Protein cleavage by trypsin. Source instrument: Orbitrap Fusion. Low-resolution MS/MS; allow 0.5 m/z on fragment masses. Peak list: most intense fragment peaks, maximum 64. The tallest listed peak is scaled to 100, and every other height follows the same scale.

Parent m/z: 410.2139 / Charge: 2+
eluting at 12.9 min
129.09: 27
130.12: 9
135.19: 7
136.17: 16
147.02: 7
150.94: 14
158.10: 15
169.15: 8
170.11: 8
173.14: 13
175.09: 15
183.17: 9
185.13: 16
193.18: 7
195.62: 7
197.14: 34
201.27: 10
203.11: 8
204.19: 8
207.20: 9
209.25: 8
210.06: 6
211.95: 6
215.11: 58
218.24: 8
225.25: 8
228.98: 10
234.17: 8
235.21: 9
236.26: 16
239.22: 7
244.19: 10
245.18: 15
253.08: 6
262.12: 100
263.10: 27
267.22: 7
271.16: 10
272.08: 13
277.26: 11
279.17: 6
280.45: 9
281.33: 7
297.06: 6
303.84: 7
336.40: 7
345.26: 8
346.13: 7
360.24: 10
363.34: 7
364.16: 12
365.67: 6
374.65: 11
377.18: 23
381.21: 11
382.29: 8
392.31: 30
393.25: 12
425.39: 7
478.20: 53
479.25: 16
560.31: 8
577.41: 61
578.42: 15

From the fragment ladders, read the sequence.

The precursor sits at m/z 410.2139 with charge 2+, so the neutral mass is 818.413 Da.

The y ladder begins at 19.018 (water plus a proton) and is read from the C-terminus:
y1 175.09: +156.07 = R
y2 262.12: +87.03 = S
y3 377.18: +115.06 = D
y4 478.20: +101.02 = T
y5 577.41: +99.21 = V
Between the last y ion and the whole peptide (MH+): 242.01 = maybe E + L/I, or K/Q + N; order not shown

So far the sequence reads {242.01}VTDSR, with masses in place of the unread parts.

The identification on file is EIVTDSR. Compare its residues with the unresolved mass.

242.01 Da is EI, whose residues add up to 242.127.
Calculated mass 818.413 Da; observed 818.413 Da.

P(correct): 99%
Peak identities:
mz,ion
158.10,y1-17
175.09,y1
215.11,a2
262.12,y2
377.18,y3
478.20,y4
479.25,y4+i
560.31,y5-17
577.41,y5
578.42,y5+i